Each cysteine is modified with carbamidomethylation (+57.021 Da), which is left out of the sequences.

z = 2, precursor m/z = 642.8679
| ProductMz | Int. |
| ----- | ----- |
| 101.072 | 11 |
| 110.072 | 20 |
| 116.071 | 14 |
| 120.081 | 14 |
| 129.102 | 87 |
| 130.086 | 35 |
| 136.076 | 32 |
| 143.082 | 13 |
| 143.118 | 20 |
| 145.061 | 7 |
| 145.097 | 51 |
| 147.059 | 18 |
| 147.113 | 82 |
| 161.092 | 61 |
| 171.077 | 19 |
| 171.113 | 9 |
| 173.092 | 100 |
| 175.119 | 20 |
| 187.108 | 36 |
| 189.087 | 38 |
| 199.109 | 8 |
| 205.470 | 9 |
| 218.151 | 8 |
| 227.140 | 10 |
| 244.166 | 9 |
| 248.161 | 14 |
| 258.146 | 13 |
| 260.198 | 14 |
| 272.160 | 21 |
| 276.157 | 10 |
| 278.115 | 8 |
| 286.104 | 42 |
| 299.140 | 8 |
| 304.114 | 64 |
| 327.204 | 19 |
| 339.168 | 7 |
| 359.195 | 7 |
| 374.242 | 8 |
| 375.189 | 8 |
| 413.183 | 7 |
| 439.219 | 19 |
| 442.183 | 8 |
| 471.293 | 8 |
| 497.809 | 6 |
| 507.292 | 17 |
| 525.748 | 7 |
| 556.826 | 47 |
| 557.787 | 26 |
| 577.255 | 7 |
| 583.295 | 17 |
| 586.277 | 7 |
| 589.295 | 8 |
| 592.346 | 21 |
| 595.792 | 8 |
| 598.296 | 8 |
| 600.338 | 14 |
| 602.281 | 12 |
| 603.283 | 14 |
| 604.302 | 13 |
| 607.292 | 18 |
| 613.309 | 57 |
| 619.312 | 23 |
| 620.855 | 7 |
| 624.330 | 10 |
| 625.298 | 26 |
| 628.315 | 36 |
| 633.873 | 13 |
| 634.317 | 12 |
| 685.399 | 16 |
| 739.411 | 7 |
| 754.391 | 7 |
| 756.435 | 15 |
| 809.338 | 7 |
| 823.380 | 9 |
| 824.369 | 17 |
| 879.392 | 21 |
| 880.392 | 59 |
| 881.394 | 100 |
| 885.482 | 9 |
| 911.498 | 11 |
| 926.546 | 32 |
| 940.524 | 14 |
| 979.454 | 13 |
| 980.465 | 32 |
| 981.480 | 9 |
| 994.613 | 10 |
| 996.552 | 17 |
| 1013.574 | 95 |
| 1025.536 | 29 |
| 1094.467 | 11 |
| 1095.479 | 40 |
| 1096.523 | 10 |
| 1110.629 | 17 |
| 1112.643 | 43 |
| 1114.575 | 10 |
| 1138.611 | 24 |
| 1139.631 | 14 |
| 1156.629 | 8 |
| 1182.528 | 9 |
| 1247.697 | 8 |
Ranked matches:
1) TAVSGIRPENLK: almost certain, 99%
Modifications: none
Formula: C55H97N17O18
Precursor mass error: +1.2 ppm
Cleavages seen: 9 of 11
Organism: Homo sapiens
Neutral mass: 1283.721 Da
Order not shown by the fragments: G5-I6, P8-E9
Annotation:
173.092,b2
1013.574,y9
129.102,y1-18
147.113,y1
145.097,a2
556.826,y10^2
1112.643,y10
130.086,y1-17
926.546,y8
1025.536,b10
1138.611,b11
272.160,b3
592.346,y11^2
996.552,y9-17
1110.629,a11
507.292,y9^2
685.399,b7
756.435,y6
260.198,y2
600.338,y5
258.146,internal-AVS
633.873,precursor-18^2
911.498,b9
244.166,a3
374.242,y3
359.195,b4
739.411,y6-17

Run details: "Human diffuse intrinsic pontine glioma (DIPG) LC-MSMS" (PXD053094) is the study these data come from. organism=Homo sapiens. Experimental condition: material: anti-Flag immunoprecipitate from whole-cell lysate; extract: Flag affinity pull-down, SDS-PAGE gel bands. Protein cleavage by trypsin. Tandem mass spectra were obtained on Q Exactive HF by means of HCD fragmentation.